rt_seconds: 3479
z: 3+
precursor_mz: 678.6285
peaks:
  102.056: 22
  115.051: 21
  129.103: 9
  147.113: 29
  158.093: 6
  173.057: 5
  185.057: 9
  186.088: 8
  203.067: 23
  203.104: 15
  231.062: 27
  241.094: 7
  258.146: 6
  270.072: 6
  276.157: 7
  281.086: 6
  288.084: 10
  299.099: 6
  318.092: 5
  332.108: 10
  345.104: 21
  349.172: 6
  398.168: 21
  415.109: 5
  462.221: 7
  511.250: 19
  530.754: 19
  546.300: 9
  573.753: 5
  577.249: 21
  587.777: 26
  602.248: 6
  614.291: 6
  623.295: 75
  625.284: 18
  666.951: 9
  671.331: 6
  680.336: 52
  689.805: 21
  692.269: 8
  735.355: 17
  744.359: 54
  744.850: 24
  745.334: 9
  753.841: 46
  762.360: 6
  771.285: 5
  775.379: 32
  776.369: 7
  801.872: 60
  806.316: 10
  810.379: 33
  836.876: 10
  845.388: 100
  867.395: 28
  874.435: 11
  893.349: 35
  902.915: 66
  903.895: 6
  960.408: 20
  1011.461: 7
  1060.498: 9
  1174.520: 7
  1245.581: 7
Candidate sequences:
1) GGN[Deamidated]DSDELANGEVGGDRNEK (0.99)
Chemical formula: C78H124N26O38 | Calculated monoisotopic mass: 2032.8570 Da | Matched intensity: 57% | From protein: Transport and Golgi organization protein 1 homolog (MIA3, Q5JRA6) | Species: Homo sapiens | Measured neutral mass: 2032.864 Da | Stretches of unproven order: N3-D4, E7-L8, G11-E12, G14-D16, R17-N18
Assignments: 102.056 is imm E, 115.051 is b2, 129.103 is y1-H2O, 147.113 is y1, 158.093 is int AN-CO, 173.057 is int GN[Deamidated], 185.057 is int DS-H2O, 186.088 is int AN, 203.067 is int DS, 231.062 is int N[Deamidated]D, 258.146 is y2-H2O, 276.157 is y2, 288.084 is int GN[Deamidated]D, 318.092 is int N[Deamidated]DS, 332.108 is int SDE, 345.104 is b4, 415.109 is b5-NH3, 530.754 is y10++, 546.300 is y4, 587.777 is y11++, 614.291 is y12-H2O++, 623.295 is y12++, 671.331 is y13-NH3++, 735.355 is y14-H2O++, 744.359 is y14++, 771.285 is b8-H2O, 775.379 is y7, 801.872 is y15++, 836.876 is y16-NH3++, 845.388 is y16++, 874.435 is y8, 960.408 is y18++, 1060.498 is y10, 1245.581 is y12
Further peaks fit a co-eluting peptide: ETANLQERSISNDDGEEK/3 at m/z 678.98, with 462.221 is y4, 577.249 is y5, 806.316 is y7, 893.349 is y8

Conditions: organism=Homo sapiens. Sample conditions: material: colorectal tissue, microdissected cells (FFPE); clinical group: adenoma. Enzyme used for proteolysis: trypsin. Fragmentation by HCD.